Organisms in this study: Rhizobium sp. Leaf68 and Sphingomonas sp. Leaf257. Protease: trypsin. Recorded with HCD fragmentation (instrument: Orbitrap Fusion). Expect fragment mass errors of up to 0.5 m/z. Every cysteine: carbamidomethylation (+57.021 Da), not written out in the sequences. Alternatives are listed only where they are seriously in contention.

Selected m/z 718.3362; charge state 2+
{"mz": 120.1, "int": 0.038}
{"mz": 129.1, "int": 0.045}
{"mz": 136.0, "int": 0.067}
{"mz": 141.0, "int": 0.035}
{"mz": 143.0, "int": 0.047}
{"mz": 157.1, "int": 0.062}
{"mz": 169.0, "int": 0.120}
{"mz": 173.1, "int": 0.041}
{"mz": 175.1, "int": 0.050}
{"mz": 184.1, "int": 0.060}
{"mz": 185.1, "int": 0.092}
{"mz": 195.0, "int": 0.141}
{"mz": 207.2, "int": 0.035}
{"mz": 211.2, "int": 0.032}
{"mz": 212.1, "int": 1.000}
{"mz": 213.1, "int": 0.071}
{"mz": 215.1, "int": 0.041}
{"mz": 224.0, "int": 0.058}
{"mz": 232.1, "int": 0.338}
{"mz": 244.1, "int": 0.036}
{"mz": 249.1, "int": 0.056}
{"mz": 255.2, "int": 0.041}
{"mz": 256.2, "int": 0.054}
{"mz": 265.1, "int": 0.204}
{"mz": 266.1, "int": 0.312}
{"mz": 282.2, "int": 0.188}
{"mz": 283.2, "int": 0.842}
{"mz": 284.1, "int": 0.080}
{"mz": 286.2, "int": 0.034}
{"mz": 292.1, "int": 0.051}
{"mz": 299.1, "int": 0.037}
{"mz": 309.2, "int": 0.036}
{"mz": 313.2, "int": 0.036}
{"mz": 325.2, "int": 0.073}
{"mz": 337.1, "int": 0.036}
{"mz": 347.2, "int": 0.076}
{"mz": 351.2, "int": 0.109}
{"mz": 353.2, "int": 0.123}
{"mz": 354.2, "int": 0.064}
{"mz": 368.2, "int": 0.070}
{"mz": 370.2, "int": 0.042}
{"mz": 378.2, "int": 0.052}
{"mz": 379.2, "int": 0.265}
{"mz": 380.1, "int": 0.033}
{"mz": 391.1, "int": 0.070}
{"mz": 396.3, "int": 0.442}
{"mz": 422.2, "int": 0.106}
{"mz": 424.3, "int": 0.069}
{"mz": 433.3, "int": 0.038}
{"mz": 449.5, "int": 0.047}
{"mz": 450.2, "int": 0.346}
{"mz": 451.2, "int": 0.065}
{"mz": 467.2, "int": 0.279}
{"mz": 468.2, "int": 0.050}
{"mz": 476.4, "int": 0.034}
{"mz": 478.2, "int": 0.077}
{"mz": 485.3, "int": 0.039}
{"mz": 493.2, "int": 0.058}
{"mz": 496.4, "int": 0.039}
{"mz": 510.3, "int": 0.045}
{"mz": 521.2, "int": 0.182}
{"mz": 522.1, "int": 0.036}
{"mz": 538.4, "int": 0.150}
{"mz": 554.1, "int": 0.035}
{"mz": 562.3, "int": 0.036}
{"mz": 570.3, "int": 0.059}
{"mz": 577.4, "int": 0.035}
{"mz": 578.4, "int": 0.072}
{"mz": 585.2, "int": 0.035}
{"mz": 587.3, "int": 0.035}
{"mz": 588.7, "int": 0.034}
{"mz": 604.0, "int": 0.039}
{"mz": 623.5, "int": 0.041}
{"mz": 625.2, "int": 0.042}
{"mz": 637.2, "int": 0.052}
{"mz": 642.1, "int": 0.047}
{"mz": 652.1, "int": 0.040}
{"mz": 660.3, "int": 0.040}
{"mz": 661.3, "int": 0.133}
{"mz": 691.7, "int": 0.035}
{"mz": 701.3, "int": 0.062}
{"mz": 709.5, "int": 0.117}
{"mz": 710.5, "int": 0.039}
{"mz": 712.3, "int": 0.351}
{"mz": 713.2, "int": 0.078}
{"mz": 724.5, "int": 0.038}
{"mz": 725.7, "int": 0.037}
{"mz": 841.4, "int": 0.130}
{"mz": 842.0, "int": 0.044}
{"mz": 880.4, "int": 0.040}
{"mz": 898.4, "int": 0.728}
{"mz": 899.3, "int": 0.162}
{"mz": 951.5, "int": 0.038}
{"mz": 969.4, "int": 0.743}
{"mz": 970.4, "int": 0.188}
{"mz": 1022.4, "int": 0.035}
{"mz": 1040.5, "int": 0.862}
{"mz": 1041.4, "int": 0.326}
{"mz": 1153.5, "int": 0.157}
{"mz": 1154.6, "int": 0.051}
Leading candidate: NPALAAGESFMDGR
Confidence in the match: almost certain
Close rivals: none close
Mods: none | Error: +1.2 ppm | Order not fixed by the main ion series: none
Peak assignments: {"immonium F": 120.1, "y1-H2O": 157.1, "y1": 175.1, "a2": 184.1, "b2-NH3": 195.0, "b2": 212.1, "y2-NH3": 215.1, "y2": 232.1, "a3": 255.2, "b3-H2O": 265.1, "b3-NH3": 266.1, "b3": 283.2, "y3": 347.2, "a4": 368.2, "b4-H2O": 378.2, "b4-NH3": 379.2, "b4-NH3 isotope": 380.1, "b4": 396.3, "b5": 467.2, "b5 isotope": 468.2, "y4": 478.2, "a6": 510.3, "b6-NH3 or y10(2+)": 521.2, "b6": 538.4, "b7-NH3": 578.4, "y5": 625.2, "y13(2+)": 661.3, "prec-H2O(2+)": 709.5, "y6": 712.3, "y6 isotope": 713.2, "b8": 724.5, "y7": 841.4, "y8-H2O": 880.4, "y8": 898.4, "y8 isotope": 899.3, "y9-H2O": 951.5, "y9": 969.4, "y9 isotope": 970.4, "y10-H2O": 1022.4, "y10": 1040.5, "y10 isotope": 1041.4, "y11": 1153.5, "y11 isotope": 1154.6}